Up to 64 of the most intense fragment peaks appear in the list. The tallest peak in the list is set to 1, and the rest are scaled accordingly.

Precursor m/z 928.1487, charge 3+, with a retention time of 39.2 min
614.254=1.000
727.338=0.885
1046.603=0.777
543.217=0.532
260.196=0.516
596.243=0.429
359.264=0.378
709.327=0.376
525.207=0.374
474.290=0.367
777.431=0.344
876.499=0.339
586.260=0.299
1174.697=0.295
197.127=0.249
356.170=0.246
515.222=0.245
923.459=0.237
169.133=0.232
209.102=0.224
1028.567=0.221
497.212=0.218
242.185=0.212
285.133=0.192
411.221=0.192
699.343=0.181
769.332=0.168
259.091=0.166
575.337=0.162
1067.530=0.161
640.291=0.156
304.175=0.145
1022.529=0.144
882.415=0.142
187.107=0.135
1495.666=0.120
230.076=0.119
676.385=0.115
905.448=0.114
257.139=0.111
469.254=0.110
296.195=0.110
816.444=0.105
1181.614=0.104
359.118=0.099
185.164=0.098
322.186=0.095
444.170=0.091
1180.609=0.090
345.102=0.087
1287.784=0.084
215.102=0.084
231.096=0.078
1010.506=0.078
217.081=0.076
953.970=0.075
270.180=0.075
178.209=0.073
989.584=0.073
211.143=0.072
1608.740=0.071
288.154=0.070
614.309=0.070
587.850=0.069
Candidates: {"EEFHALPVVDNDELKGIVTTTDVIK": 0.99}
Molecular formula: C124H200N30O42
Monoisotopic mass: 2781.4436 Da
Mass error: -7.0 ppm
Bonds covered: 17 of 24
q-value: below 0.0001
Protein's organism: Flavobacterium johnsoniae
Observed mass: 2781.424 Da
Residues the ladder does not order: F3-H4, P7-V8, D10-E13, I24-K25
Labelled peaks:
PV-CO internal: 169.133
VD-CO internal: 187.107
PV internal: 197.127
HA internal: 209.102
LP internal: 211.143
VD internal: 215.102
TD internal: 217.081
DN internal: 230.076
a2: 231.096
y2-H2O: 242.185
FH-CO internal: 257.139
b2: 259.091
y2: 260.196
GIV internal: 270.180
FH internal: 285.133
PVV internal: 296.195
HAL internal: 322.186
DND internal: 345.102
FHA internal: 356.170
NDE internal: 359.118
y3: 359.264
PVVD internal: 411.221
VDND internal: 444.170
FHAL internal: 469.254
y4: 474.290
a4: 515.222
b4-H2O: 525.207
b4: 543.217
y5: 575.337
a5: 586.260
y11^2+: 587.850
b5-H2O: 596.243
b5: 614.254
PVVDND internal: 640.291
y6: 676.385
a6: 699.343
b6-H2O: 709.327
b6: 727.338
y7: 777.431
y8: 876.499
b8-H2O: 905.448
b8: 923.459
b17^2+: 953.970
y9: 989.584
b9: 1022.529
y19^2+: 1028.567
y10: 1046.603
y11: 1174.697
y12: 1287.784
b13: 1495.666
b14: 1608.740

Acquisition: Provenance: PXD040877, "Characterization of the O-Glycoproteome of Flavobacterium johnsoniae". The sample was obtained from Flavobacterium johnsoniae UW101. Sample details: strain: UW101; material: soluble fraction; extract: SDS-PAGE gel bands, trypsin digest. The proteins had been digested by trypsin. Instrument | Orbitrap Fusion Lumos.